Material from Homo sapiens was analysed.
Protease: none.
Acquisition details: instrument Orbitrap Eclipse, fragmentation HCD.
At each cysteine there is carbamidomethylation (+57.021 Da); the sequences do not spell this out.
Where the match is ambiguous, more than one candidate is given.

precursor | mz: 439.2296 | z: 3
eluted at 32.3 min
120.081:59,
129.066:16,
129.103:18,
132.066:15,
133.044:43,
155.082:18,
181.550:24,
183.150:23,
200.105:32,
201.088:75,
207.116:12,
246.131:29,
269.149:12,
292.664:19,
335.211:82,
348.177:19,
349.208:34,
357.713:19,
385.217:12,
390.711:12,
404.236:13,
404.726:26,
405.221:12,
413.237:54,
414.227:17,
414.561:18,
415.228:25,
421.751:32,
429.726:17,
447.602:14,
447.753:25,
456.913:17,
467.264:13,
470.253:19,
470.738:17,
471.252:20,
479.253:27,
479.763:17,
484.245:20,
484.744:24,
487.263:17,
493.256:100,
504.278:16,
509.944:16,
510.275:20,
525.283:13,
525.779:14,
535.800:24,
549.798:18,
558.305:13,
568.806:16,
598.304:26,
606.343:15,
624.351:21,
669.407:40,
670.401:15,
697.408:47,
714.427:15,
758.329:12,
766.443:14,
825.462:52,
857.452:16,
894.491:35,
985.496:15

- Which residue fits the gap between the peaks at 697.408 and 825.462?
  The gap equals 128.054 and corresponds to glutamine (Q), which has a residue mass of 128.059.

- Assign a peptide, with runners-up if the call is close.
  KRDSPIQCIQA, confident

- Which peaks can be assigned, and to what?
  C(cam) immonium at 133.044; y2-H2O at 200.105; y2-NH3 at 201.088; b5 2+ at 292.664; b6 2+ at 349.208; b7-H2O 2+ at 404.236; b7-NH3 2+ at 404.726; b7 2+ at 413.237; b8-H2O 2+ at 484.245; b8-NH3 2+ at 484.744; b4 at 487.263; b8 2+ at 493.256; b9 2+ at 549.798; a6 at 669.407; b6 at 697.408; b7 at 825.462; b8 at 985.496